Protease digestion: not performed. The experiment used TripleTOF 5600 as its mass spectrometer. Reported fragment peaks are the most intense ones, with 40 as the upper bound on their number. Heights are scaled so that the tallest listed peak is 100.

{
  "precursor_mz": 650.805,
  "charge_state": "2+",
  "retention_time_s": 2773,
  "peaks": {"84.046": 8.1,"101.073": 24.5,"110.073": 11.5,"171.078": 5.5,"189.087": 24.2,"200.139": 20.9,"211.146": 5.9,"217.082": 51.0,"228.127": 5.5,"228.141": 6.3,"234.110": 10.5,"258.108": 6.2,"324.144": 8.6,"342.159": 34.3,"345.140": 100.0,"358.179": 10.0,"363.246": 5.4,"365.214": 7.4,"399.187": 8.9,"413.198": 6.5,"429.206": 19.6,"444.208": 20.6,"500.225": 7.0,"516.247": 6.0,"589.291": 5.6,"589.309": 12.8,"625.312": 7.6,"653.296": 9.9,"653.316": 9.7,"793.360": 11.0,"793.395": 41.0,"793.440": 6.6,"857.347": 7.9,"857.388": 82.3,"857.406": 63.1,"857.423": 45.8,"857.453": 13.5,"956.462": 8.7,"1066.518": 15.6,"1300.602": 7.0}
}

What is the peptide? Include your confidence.
SEQVPLM[Oxidation]SAHW
Match probability: 0.98

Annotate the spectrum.
345.140 = b3, 857.406 = y7, 217.082 = b2, 793.395 = y7-CH4SO, 342.159 = y2, 101.073 = immonium Q, 189.087 = a2, 444.208 = b4, 429.206 = y7++, 1066.518 = y9-H2O, 110.073 = immonium H, 358.179 = internal PLM[Oxidation], 653.316 = internal PLM[Oxidation]SAH, 956.462 = y8, 324.144 = y5++, 84.046 = immonium E-H2O, 1300.602 = precursor, 500.225 = y4, 413.198 = y3, 258.108 = internal EQ, 516.247 = internal PLM[Oxidation]SA, 211.146 = internal PL

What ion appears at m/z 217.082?
m/z 217.082: b2, the first 2 residues (SE), charge 1+.

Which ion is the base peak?
m/z 345.140 is assigned as b3, that is, the first 3 residues (SEQ), charge 1+.